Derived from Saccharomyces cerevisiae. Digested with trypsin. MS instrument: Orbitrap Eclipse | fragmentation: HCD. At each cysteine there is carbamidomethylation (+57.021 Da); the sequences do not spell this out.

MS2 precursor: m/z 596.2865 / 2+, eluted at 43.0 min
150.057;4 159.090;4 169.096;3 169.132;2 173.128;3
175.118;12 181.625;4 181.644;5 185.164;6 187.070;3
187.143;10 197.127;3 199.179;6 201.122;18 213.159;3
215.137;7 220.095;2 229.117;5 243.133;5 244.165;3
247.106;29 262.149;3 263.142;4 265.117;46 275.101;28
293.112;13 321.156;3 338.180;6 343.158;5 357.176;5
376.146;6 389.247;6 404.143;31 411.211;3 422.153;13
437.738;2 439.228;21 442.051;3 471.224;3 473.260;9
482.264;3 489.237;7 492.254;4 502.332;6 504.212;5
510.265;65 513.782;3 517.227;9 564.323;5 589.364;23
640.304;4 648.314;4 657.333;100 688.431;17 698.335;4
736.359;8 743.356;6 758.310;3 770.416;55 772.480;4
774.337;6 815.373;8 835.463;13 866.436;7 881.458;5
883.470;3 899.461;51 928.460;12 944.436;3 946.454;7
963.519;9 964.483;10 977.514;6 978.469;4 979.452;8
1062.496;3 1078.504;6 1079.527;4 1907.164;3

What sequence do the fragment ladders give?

The neutral mass of the precursor (m/z 596.2865, 2+) is 1190.558 Da.

y series, reading in from the C-terminus, initial value water plus a proton (19.018):
y1 175.118: +156.100 = R
y2 338.180: +163.062 = Y
y3 439.228: +101.048 = T
y4 510.265: +71.037 = A
y5 657.333: +147.068 = F
y6 770.416: +113.083 = L/I
y7 899.461: +129.045 = E
Gap between the last y ion and the whole peptide (MH+): 292.10 = perhaps E + Y (order unknown)

b series, read from the N-terminus, beginning at a proton (1.007):
b2 293.112: +292.105 = perhaps E + Y (order unknown)
b3 422.153: +129.041 = E

Putting the steps together: [292.105]ELFATYR. This is not a full sequence. Mass does not tell L from I, so L stands for either.

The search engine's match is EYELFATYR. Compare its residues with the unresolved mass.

292.105 = EY (calculated 292.106)
Total: 1190.561 Da calculated, 1190.558 Da from the precursor.

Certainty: near certain
Annotation: y1 = 175.118, y2 = 338.180, y3 = 439.228, y4 = 510.265, y5 = 657.333, y6 = 770.416, y7 = 899.461, b2 = 293.112, b3 = 422.153, y2-NH3 = 321.156, y4-H2O = 492.254, y5-NH3 = 640.304, b2-H2O = 275.101, b3-H2O = 404.143, b4-H2O = 517.227, a2 = 265.117, int EL-CO = 215.137, int EL = 243.133